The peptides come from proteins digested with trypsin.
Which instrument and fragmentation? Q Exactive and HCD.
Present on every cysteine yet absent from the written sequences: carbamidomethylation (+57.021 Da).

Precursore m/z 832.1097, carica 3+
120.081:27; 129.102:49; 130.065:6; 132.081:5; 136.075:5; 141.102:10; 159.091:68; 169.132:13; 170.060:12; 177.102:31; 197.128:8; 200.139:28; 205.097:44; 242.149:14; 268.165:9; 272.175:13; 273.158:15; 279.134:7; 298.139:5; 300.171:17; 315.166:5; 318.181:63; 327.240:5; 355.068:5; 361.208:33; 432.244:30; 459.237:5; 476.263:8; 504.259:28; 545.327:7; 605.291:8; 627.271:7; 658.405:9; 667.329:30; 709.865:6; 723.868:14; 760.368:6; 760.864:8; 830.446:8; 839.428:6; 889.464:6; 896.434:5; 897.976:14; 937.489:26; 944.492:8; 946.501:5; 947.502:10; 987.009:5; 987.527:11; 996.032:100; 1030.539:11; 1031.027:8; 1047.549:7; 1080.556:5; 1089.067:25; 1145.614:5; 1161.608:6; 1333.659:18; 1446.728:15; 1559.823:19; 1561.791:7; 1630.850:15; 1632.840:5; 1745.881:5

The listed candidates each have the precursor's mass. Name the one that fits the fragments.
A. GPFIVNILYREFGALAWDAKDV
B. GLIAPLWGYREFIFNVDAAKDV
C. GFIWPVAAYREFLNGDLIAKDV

C - GFIWPVAAYREFLNGDLIAKDV. Count of matched b and y ions: 3 for A, 3 for B and 14 for C.

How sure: very high
Marked peaks: 120.081 -> imm(F), 136.075 -> imm(Y), 159.091 -> imm(W), 169.132 -> PV-28 internal, 177.102 -> a(2), 197.128 -> PV internal, 200.139 -> AK internal, 205.097 -> b(2), 242.149 -> VAA internal, 268.165 -> PVA internal, 300.171 -> b(3)-18, 315.166 -> AKD internal, 318.181 -> b(3), 361.208 -> y(3), 432.244 -> y(4), 476.263 -> a(4), 504.259 -> b(4), 545.327 -> y(5), 658.405 -> y(6), 889.464 -> y(16)-17^2+, 897.976 -> y(16)^2+, 944.492 -> y(9), 947.502 -> y(17)^2+, 996.032 -> y(18)^2+, 1080.556 -> y(19)-17^2+, 1089.067 -> y(19)^2+, 1145.614 -> y(20)^2+, 1161.608 -> b(10)